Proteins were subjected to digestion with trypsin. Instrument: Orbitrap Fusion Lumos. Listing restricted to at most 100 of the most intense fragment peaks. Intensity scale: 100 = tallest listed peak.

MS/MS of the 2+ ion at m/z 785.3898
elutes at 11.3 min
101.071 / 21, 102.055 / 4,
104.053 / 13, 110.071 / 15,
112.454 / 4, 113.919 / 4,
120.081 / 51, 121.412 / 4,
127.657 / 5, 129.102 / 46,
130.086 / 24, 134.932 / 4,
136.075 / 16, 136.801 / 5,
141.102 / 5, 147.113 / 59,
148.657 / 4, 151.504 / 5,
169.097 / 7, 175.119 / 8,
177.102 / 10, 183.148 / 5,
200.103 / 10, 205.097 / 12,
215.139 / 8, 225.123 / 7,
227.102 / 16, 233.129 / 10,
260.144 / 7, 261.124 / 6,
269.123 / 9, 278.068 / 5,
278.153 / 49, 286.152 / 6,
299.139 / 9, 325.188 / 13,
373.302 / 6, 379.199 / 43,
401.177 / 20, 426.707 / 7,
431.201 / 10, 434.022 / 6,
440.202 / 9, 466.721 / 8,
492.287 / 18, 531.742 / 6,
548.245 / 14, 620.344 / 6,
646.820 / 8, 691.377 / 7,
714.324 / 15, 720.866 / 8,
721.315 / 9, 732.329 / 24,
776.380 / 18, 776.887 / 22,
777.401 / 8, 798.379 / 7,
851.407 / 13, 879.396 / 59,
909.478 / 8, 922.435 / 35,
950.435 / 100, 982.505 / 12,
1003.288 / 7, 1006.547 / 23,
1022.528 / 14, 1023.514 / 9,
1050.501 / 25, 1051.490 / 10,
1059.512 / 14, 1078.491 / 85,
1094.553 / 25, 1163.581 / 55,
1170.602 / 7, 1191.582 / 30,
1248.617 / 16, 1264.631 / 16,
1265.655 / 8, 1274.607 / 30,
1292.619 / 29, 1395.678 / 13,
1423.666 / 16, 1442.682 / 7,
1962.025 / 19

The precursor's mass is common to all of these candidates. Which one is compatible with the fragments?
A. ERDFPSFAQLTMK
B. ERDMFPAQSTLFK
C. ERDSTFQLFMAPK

Answer: A

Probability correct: 99%
Fragment annotation:
101.071	immonium Q
102.055	a1
104.053	immonium M
120.081	immonium F
129.102	y1-H2O
130.086	y1-NH3
147.113	y1
200.103	int. AQ
215.139	int. LT
260.144	y2-H2O
261.124	y2-NH3
269.123	b2-NH3
278.153	y2
286.152	b2
379.199	y3
401.177	b3
431.201	b7-H2O++
440.202	b7++
492.287	y4
548.245	b4
620.344	y5
646.820	b11++
691.377	y6
714.324	b6-H2O
720.866	y12++
732.329	b6
776.380	precursor-H2O++
776.887	precursor-H2O++ 13C
851.407	a7
879.396	b7
922.435	a8
950.435	b8
1022.528	y9
1050.501	a9
1078.491	b9
1163.581	a10
1191.582	b10
1264.631	a11
1274.607	b11-H2O
1292.619	b11
1395.678	a12
1423.666	b12